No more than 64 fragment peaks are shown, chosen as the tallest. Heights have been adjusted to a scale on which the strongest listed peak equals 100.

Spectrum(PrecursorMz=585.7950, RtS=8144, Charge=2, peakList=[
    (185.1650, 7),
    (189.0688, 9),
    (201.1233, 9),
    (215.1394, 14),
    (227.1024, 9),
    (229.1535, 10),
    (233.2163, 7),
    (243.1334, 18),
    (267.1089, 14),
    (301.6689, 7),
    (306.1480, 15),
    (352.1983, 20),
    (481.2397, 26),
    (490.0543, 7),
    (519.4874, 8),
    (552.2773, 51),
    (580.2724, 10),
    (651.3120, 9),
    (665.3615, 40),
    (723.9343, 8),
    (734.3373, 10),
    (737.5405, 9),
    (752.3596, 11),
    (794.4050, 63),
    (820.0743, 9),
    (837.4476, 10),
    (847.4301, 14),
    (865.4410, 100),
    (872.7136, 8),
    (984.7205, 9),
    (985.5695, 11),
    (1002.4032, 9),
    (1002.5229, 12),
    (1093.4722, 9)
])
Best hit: TLHEALEAMGV [secure]
Molecular formula: C50H83N13O17S | Cleavages seen: 7 of 10 | Species: Chlorobaculum tepidum | Observed mass: 1169.575 Da
Assigned peaks: 189.0688: internal MG | 215.1394: b2 | 243.1334: internal LE | 267.1089: internal HE | 306.1480: y3 | 352.1983: b3 | 481.2397: b4 | 552.2773: b5 | 665.3615: b6 | 794.4050: b7 | 837.4476: a8 | 847.4301: b8-H2O | 865.4410: b8

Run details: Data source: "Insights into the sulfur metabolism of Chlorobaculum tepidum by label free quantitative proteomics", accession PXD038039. The sample is from Chlorobaculum tepidum TLS. Sample details: material: whole cell lysate; time: 40 hours post incubation. Enzyme used for proteolysis: trypsin. Acquired with HCD fragmentation.